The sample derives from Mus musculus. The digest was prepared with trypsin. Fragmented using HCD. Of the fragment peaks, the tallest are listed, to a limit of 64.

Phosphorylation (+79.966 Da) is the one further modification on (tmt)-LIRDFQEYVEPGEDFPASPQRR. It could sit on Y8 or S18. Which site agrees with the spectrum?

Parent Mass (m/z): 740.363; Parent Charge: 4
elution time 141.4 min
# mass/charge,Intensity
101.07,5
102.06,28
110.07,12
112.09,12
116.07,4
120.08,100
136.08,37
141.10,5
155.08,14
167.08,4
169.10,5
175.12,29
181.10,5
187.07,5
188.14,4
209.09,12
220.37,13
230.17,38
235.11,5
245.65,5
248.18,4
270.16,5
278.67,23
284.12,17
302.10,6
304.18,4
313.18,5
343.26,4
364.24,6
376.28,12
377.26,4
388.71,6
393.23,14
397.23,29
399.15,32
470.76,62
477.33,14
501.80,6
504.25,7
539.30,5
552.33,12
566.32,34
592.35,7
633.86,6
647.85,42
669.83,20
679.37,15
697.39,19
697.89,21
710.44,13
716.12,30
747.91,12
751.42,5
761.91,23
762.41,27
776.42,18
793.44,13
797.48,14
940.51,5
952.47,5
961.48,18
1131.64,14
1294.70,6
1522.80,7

A modification at S18 accounts for b8++ at 647.85, b10++ at 761.91 and b10 at 1522.80, whereas one at Y8 does not. S18 carries the modification: (tmt)-LIRDFQEYVEPGEDFPAS(ph)PQRR.

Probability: 0.99
Interpreted peaks: 120.08 (imm(F)), 470.76 (y8-H3PO4++), 647.85 (b8++), 230.17 (whole tag), 136.08 (imm(Y)), 566.32 (b7++), 399.15 (internal PGED), 397.23 (y7-H3PO4++), 175.12 (y1), 102.06 (imm(E)), 762.41 (b10++ M+1), 278.67 (y4++), 761.91 (b10++), 697.89 (b9++ M+1), 669.83 (y12-H3PO4++), 697.39 (b9++), 284.12 (internal EPG), 155.08 (internal PG), 1131.64 (b7), 710.44 (b4-NH3), 793.44 (y7-H3PO4), 112.09 (imm(R-NH3)), 1522.80 (b10), 1294.70 (b8), 302.10 (internal GED), 501.80 (b6++), 364.24 (b4++), 313.18 (y5-H3PO4++), 187.07 (internal GE), 141.10 (internal PA-CO), 101.07 (imm(Q)), 270.16 (y4-NH3++), 539.30 (y4-NH3), 952.47 (b14-NH3++), 940.51 (y8-H3PO4), 169.10 (internal PA), 343.26 (b1)